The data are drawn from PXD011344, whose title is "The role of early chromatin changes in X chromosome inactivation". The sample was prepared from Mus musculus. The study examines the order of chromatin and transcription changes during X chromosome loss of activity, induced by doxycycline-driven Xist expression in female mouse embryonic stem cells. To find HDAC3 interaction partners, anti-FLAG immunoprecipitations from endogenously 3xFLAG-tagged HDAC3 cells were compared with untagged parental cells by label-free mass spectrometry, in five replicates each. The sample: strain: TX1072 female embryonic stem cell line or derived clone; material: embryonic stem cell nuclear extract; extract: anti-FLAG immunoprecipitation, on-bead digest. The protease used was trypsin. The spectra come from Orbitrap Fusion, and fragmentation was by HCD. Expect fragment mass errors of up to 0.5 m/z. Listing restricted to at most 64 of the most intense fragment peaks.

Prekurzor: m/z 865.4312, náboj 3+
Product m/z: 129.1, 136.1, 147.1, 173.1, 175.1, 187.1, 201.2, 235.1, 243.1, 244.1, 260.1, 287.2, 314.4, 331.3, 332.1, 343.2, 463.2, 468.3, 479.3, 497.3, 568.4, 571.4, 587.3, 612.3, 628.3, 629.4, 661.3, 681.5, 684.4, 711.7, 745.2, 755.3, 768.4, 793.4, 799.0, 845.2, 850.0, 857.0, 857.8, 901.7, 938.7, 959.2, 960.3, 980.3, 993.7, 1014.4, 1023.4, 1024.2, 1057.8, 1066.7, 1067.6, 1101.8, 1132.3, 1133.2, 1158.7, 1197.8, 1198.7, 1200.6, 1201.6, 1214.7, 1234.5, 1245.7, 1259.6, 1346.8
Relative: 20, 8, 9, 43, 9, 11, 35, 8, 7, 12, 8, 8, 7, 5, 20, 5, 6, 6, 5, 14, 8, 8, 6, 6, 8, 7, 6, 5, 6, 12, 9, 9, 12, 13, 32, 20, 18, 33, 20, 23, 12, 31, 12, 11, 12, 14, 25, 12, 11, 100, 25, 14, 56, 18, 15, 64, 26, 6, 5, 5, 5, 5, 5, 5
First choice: SIMMSQDLENVTSKEIRNELEK
Conf.: 98%
Mods: none | Molecular formula: C107H184N30O40S2 | Matched intensity: 56% | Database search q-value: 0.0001 | Organism: Mus musculus | Precursor neutral mass: 2593.272 Da | Residues whose order the peaks leave open: S1-I2, E9-V11, K14-E21
Assigned peaks: 147.1: y1, 1158.7: y9, 1245.7: y10, 1346.8: y11, 845.2: y14++, 901.7: y15++, 959.2: y16++, 1023.4: y17++, 1066.7: y18++, 711.7: y18+++, 1132.3: y19++, 755.3: y19+++, 1197.8: y20++, 799.0: y20+++, 201.2: b2, 332.1: b3, 463.2: b4, 793.4: b7, 129.1: y1-H2O, 1057.8: y18-H2O++, 661.3: b6-NH3, 173.1: a2